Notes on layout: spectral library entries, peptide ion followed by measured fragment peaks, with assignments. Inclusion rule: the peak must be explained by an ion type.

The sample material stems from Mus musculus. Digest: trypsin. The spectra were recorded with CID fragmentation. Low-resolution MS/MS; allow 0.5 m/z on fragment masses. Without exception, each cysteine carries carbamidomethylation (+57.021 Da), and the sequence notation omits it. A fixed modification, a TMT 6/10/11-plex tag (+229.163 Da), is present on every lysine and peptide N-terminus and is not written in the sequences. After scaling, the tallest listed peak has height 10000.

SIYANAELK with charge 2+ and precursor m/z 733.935
(317.27 2025) b1
(376.34 2593) y1
(377.21 339) y1 13C
(402.25 908) a2
(412.18 563) b2-H2O
(430.27 2622) b2
(489.30 4270) y2
(565.29 856) a3
(593.35 2644) b3
(618.54 2488) y3
(664.28 2156) b4
(689.52 2737) y4
(725.11 10000) precursor-H2O^2+
(778.29 1459) b5
(786.45 616) y5-NH3
(803.41 3186) y5
(849.26 1763) b6
(874.43 3584) y6
(978.42 4783) b7
(1037.62 5278) y7
(1091.47 2646) b8
(1150.56 1674) y8
Match confidence: 99%

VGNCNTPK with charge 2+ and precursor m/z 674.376
(301.32 654) a1
(329.32 1201) b1
(376.26 664) y1
(473.28 4858) y2
(474.26 268) y2 13C
(500.23 781) b3
(574.34 589) y3
(660.20 505) b4
(665.71 10000) precursor-H2O^2+
(688.38 632) y4
(774.25 989) b5
(775.24 159) b5 13C
(848.33 778) y5
(875.26 3262) b6
(876.23 298) b6 13C
(962.44 521) y6
(1019.48 3501) y7
Match confidence: 99%